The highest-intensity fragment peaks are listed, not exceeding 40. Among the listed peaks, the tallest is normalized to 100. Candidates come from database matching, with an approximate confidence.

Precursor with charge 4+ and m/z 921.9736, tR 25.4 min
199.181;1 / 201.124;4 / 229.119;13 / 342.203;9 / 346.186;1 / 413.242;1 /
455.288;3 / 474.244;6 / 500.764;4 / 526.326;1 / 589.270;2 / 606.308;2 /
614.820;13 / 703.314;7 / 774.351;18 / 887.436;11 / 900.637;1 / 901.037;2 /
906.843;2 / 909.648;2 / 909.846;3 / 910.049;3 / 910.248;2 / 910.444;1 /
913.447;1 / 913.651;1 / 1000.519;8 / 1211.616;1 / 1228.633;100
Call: (ac)-RGPAIGIDLGTTYSC(cam)VGVFQHGKVEIIANDQGNR
Certainty: about even
Observed mass: 3683.865 Da
Matched peaks:
int ID-CO: 201.12
int ID: 229.12
int IDL: 342.20
y3: 346.19
int VEII: 455.29
y4: 474.24
y9^2: 500.76
y5: 589.27
y11-NH3^2: 606.31
y11^2: 614.82
y6: 703.31
y7: 774.35
y8: 887.44
y9: 1000.52
y11-NH3: 1211.62
y11: 1228.63

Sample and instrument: Species of origin: Homo sapiens. Frag. method: HCD.